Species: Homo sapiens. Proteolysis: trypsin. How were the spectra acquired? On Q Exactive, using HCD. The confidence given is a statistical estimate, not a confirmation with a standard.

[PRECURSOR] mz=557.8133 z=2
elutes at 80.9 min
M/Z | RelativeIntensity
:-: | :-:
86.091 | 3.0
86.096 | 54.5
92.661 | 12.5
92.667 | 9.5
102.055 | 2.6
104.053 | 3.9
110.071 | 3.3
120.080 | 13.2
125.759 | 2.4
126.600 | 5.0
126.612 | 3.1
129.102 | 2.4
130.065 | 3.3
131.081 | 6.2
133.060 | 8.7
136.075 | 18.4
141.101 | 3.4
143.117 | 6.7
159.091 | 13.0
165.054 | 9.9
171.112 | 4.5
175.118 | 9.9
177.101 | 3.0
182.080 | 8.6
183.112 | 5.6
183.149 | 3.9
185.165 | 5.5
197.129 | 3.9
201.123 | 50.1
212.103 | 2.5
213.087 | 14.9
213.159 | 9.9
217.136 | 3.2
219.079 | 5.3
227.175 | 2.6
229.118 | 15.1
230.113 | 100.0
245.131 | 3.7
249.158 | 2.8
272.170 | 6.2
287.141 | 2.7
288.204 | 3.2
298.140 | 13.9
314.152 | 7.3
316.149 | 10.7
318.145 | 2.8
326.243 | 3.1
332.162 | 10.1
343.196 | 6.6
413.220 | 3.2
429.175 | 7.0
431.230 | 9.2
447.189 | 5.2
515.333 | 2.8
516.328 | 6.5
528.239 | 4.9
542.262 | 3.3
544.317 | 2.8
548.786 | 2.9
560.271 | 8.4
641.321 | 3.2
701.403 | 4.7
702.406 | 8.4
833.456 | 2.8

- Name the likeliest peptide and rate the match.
  DLSMIVLLPN
Certainty: 0.99

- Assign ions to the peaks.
  133.060 y1+ +N | 230.113 y2+ +P | 343.196 y3+ +L | 229.118 b2+ +DL | 316.149 b3+ +S | 447.189 b4+ +M | 560.271 b5+ +I | 212.103 y2-H2O+ | 213.087 y2-NH3+ | 298.140 b3-H2O+ | 429.175 b4-H2O+ | 542.262 b5-H2O+ | 201.123 a2+ | 185.165 int. IV-CO | 213.159 int. IV | 217.136 int. MI-CO | 219.079 int. SM | 227.175 int. LL | 245.131 int. MI | 314.152 int. LSM-H2O | 326.243 int. IVL | 332.162 int. LSM | 431.230 int. SMIV | 86.096 imm L/I | 104.053 imm M

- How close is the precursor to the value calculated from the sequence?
  The computed m/z is 557.8125; the error is therefore +1.5 ppm.

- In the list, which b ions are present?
  b2, b3, b4 and b5.

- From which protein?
  Serpin B3 (SERPINB3, P29508), residues 240 to 249; number of other genes with the same peptide: 1.

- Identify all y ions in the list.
  y1, y2 and y3.